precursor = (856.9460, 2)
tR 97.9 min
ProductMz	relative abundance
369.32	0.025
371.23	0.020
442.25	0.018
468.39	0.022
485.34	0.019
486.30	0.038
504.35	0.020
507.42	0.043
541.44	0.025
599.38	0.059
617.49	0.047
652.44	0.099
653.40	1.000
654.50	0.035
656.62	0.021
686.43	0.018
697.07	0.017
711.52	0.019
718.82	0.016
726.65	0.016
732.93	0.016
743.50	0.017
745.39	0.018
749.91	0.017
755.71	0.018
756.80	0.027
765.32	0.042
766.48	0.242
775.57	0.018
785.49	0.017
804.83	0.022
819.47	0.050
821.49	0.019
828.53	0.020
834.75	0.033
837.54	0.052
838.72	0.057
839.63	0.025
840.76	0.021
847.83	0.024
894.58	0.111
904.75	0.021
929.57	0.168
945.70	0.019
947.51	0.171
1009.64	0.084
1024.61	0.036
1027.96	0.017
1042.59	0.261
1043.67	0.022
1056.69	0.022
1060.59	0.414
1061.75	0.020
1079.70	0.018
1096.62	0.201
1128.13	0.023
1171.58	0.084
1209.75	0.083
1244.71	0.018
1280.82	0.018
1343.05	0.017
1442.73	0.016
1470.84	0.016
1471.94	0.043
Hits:
1. TIAFAISDGALPANEGR(+10.01)	99%
Chemical formula: C68[13C]6H119N17[15N]4O25; Monoisotopic mass: 1711.8769 Da; Intensity explained: 73%; Bond coverage: 9 of 16; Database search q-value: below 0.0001; From protein: Alanine--tRNA ligase (alaS, A6QHF9); Protein positions: 284-300; Taxon: Staphylococcus aureus; Measured neutral mass: 1711.877 Da
Peak annotations: y4-NH3+ 468.39, y4+ 485.34, b5-H2O+ 486.30, b5+ 504.35, b6-H2O+ 599.38, b6+ 617.49, y6+ 653.40, y6+ M+1 654.50, y7+ 766.48, y8+ 837.54, y9+ 894.58, b10-H2O+ 929.57, b10+ 947.51, y10+ 1009.64, b11-H2O+ 1042.59, b11+ 1060.59, b11+ M+1 1061.75, y11+ 1096.62, y12+ 1209.75, b15+ 1471.94

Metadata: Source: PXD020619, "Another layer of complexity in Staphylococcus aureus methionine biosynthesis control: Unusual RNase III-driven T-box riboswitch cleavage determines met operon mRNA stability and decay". Organism of origin: Staphylococcus aureus subsp. aureus str. Newman. Digestion: trypsin. Ion dissociation was performed by CID. Fragments were measured at unit resolution, so match them within 0.5 m/z.